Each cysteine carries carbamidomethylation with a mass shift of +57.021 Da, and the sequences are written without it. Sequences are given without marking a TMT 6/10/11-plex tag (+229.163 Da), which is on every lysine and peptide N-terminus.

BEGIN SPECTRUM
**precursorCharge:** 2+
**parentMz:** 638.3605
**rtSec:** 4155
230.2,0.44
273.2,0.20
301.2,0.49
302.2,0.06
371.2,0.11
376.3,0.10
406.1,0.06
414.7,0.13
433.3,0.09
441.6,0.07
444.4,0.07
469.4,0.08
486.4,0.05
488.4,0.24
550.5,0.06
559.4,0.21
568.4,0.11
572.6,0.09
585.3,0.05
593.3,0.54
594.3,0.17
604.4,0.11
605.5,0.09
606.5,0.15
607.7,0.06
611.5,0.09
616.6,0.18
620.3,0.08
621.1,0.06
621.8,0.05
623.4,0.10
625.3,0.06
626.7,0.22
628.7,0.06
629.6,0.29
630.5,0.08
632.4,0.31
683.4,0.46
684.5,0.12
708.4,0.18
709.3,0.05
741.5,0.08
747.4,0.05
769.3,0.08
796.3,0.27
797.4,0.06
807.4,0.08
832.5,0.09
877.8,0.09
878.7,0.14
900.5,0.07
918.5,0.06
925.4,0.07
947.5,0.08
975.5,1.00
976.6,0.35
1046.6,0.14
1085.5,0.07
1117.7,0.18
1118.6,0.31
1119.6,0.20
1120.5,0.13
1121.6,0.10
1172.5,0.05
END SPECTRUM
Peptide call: APAVDCGK
Assignment confidence: 0.99
Calculated mass: 1274.7059 Da | Precursor error: +0.5 ppm | Explained intensity: 47% | Backbone bonds with an ion: 6 of 7 | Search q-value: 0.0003 | Source protein: Ankyrin repeat and IBR domain-containing protein 1 (ANKIB1, Q9P2G1) | Observed mass: 1274.706 Da | Stretches of unproven order: P2-A3
Peak identities: a1 = 273.2, b1 = 301.2, y1 = 376.3, y2 = 433.3, b3 = 469.4, y7^2+ = 488.4, b4-18 = 550.5, b4 = 568.4, y3 = 593.3, y3 M+1 = 594.3, p-18^2+ = 629.6, b5 = 683.4, b5 M+1 = 684.5, y4 = 708.4, y4 M+1 = 709.3, y5 = 807.4, b7 = 900.5, y7 = 975.5, y7 M+1 = 976.6

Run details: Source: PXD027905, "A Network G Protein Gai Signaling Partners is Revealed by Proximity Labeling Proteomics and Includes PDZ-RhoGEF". The sample under study is from Homo sapiens. Reduction with DTT, chloroacetamide alkylation, trypsin digestion, C18 desalting, TMT10plex labeling, pooled, high-pH reversed-phase fractionation into 8 fractions; nano-LC C18 50 cm, Orbitrap Fusion, multinotch SPS-MS3 quantitation. The proteins had been digested by trypsin. Instrument: Orbitrap Fusion; fragmentation: CID. Fragment masses are of low resolution, good to about 0.5 m/z.